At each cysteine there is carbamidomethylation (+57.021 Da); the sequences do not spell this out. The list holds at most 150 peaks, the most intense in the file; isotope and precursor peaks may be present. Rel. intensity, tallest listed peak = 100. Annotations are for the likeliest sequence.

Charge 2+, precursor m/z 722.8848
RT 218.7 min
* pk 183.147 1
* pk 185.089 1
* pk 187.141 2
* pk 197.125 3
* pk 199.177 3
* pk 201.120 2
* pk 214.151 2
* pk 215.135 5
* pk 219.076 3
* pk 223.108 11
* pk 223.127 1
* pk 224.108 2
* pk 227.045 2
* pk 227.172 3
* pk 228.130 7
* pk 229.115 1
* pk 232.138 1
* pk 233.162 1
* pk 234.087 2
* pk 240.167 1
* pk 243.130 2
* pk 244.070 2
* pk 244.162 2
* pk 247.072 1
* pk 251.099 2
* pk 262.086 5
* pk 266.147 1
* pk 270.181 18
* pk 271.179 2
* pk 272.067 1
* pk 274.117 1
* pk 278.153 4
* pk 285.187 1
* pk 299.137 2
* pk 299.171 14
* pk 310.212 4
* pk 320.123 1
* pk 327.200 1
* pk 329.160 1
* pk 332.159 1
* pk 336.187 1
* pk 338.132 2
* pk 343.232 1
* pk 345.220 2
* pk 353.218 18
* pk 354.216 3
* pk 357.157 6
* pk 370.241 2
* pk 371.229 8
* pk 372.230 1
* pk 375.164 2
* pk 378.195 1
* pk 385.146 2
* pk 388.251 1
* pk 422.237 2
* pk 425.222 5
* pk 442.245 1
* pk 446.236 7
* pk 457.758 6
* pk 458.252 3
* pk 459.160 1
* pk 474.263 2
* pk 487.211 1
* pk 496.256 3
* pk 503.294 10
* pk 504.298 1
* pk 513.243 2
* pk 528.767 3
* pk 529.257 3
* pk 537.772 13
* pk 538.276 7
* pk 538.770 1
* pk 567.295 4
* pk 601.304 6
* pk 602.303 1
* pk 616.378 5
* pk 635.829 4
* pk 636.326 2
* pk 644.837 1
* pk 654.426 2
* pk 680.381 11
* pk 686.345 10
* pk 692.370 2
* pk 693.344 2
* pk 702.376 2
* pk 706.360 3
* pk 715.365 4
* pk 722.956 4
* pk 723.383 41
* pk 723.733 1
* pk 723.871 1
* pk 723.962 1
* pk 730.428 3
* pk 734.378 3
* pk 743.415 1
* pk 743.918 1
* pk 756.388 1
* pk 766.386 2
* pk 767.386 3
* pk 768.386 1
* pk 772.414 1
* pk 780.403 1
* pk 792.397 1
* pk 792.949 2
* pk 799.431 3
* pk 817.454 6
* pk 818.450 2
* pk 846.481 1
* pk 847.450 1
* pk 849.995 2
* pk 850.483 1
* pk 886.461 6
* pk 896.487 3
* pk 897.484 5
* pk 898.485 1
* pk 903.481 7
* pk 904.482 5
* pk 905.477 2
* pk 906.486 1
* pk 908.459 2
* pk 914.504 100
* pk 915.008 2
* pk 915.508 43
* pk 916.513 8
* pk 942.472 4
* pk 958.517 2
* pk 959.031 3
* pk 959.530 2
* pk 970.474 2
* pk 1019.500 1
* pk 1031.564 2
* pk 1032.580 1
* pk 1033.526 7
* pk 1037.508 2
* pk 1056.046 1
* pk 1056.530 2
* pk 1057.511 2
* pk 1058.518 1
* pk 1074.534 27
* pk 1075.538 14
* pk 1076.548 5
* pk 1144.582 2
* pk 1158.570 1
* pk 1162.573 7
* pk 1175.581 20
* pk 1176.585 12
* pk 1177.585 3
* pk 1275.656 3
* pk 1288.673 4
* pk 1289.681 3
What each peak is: 503.294 (y5), 616.378 (y6 +L), 730.428 (y7 +N), 817.454 (y8 +S), 914.504 (y9 +P), 457.758 (y9²⁺), 1074.534 (y10 +C), 537.772 (y10²⁺), 1175.581 (y11 +T), 1288.673 (y12 +L), 644.837 (y12²⁺), 270.181 (b2 +[+43.0058]-IL), 371.229 (b3 +T), 942.472 (b8), 271.179 (y2-NH3), 896.487 (y9-H2O), 897.484 (y9-NH3), 1056.530 (y10-H2O), 1057.511 (y10-NH3), 528.767 (y10-H2O²⁺), 529.257 (y10-NH3²⁺), 635.829 (y12-H2O²⁺), 353.218 (b3-H2O), 513.243 (b4-H2O), 343.232 (a3), 262.086 (internal TC), 299.137 (internal PSN), 372.230 (b3 isotope), 504.298 (y5 isotope), 538.276 (y10²⁺ isotope), 636.326 (y12-H2O²⁺ isotope), 818.450 (y8 isotope), 898.485 (y9-NH3 isotope), 915.508 (y9 isotope), 916.513 (y9 2nd isotope), 1058.518 (y10-NH3 isotope), 1075.538 (y10 isotope), 1076.548 (y10 2nd isotope), 1176.585 (y11 isotope), 1177.585 (y11 2nd isotope), 1289.681 (y12 isotope)
Ranking:
  [+43.0058]-ILTCPSNLGTGLR, very high
Formula: C60H105N19O20S
Error: +3.2 ppm
Explained intensity: 55%
Bond coverage: 8 of 12
Observed mass: 1443.755 Da

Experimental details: The sample comes from Homo sapiens. Recorded for this sample: material: cell lysate tryptic digest; method: 1D RP UHPLC-MS/MS, 360 min gradient. These are HCD spectra.